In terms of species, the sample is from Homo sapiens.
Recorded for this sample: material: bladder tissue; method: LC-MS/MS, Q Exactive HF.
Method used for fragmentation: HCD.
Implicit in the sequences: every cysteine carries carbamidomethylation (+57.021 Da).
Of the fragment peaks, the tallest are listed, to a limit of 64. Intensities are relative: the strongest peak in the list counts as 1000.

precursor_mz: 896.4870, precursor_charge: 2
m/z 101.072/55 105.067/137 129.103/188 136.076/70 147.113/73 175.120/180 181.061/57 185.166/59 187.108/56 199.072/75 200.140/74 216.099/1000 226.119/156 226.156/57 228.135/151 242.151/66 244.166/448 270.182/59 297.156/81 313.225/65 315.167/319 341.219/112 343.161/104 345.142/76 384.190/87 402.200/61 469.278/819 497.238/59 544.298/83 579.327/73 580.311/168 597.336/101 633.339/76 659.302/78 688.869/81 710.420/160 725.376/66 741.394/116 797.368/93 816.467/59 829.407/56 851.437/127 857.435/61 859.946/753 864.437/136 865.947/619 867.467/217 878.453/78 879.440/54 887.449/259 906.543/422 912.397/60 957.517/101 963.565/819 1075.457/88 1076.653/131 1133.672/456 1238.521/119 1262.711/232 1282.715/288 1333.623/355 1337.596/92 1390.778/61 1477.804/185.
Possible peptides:
1. SQVSQEGLGPVLQPQPK [99%]
Mods: none; Elemental formula: C78H130N22O26; Calculated monoisotopic mass: 1790.9527 Da; Mass error: +3.8 ppm; Explained intensity: 58%; Neutral mass: 1790.959 Da; Order not shown by the fragments: S1-Q2, P10-V11, P14-Q15
Fragment assignments: 147.113 -> y1 +K, 244.166 -> y2 +P, 469.278 -> y4 +PQ, 597.336 -> y5 +Q, 710.420 -> y6 +L, 906.543 -> y8 +PV, 963.565 -> y9 +G, 1076.653 -> y10 +L, 1133.672 -> y11 +G, 1262.711 -> y12 +E, 1390.778 -> y13 +Q, 1477.804 -> y14 +S, 216.099 -> b2 +SQ, 315.167 -> b3 +V, 402.200 -> b4 +S, 659.302 -> b6 +QE, 829.407 -> b8 +GL, 129.103 -> y1-H2O, 226.156 -> y2-H2O, 580.311 -> y5-NH3, 199.072 -> b2-NH3, 297.156 -> b3-H2O, 384.190 -> b4-H2O, 187.108 -> internal VS, 200.140 -> internal QV-CO, 226.119 -> internal QP, 228.135 -> internal QV, 242.151 -> internal LQ, 341.219 -> internal VLQ, 345.142 -> internal SQE, 101.072 -> imm(Q)